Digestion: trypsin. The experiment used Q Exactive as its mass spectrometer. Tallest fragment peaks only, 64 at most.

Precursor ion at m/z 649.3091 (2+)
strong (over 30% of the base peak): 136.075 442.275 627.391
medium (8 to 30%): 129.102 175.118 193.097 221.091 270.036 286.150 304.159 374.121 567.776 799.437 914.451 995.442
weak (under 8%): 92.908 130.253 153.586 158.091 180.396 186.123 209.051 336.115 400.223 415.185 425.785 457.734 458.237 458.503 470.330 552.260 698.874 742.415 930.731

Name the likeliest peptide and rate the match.
YGYDGDGKPAVR (confidence 99%)

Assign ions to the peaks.
136.075 [imm. Y]; 158.091 [y1-NH3]; 175.118 [y1]; 186.123 [internal GK]; 193.097 [a2]; 221.091 [b2]; 336.115 [internal GYD]; 400.223 [y8^2]; 442.275 [y4]; 457.734 [y9^2]; 458.237 [y9^2 13C]; 567.776 [y11^2]; 627.391 [y6]; 742.415 [y7]; 799.437 [y8]; 914.451 [y9]

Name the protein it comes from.
Teneurin NHL domain-containing protein (NITMOv2_3618, A0A0K2GGC8), residues 293 to 304.

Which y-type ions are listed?
y1, y4, y6, y7, y8, y9 and y11.